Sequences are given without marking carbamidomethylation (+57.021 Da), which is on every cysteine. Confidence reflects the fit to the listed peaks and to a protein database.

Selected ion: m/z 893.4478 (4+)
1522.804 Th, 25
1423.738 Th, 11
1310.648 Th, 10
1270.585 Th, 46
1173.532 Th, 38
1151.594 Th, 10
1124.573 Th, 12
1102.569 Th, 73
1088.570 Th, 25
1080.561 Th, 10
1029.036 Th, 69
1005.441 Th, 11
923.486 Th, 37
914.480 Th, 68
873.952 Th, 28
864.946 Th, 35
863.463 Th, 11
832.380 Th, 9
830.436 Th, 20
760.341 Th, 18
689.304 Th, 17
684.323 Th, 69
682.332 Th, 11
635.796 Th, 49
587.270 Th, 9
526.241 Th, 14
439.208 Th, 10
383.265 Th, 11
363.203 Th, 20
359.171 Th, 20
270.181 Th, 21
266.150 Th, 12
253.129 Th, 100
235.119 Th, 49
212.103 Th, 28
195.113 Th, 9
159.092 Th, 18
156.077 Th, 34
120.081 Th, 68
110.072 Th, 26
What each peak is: y1 +H at 156.08 | y2 +P at 253.13 | y3 +W at 439.21 | y4 +S at 526.24 | y5 +Y at 689.30 | y6 +A at 760.34 | y9 +SSA at 1005.44 | y11 +PA at 1173.53 | y11^2+ at 587.27 | y12 +P at 1270.59 | y12^2+ at 635.80 | y13^2+ +P at 684.32 | b3 +GVL at 270.18 | b4 +L at 383.27 | b8 at 863.46 | b11 +GGF at 1124.57 | b12 +W at 1310.65 | b13 +L at 1423.74 | b14 +V at 1522.80 | b15^2+ +H at 830.44 | b16^2+ +S at 873.95 | b17^2+ +V at 923.49 | b19^2+ +PN at 1029.04 | b20^2+ +F at 1102.57 | y2-18 at 235.12 | b16-18^2+ at 864.95 | b17-18^2+ at 914.48 | int. PP at 195.11 | int. PN at 212.10 | int. PPA at 266.15 | int. PNF at 359.17 | int. PPPA at 363.20 | immonium H at 110.07 | immonium F at 120.08 | immonium W at 159.09
Interpretation: GVLLLDHDGGFWLVHSVPNFPPPASSAAYSWPH
How sure: almost certain
Modifications: none | Formula: C170H236N42O44 | Monoisotopic mass: 3569.7521 Da | Precursor mass error: +2.8 ppm | Explained intensity: 94% | Taxon: Homo sapiens | Residues whose order the peaks leave open: G1-L3, L5-D8, G9-F11, P18-N19, P23-A24, S25-A27

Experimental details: The sample was prepared from Homo sapiens. How were the ions fragmented? By HCD.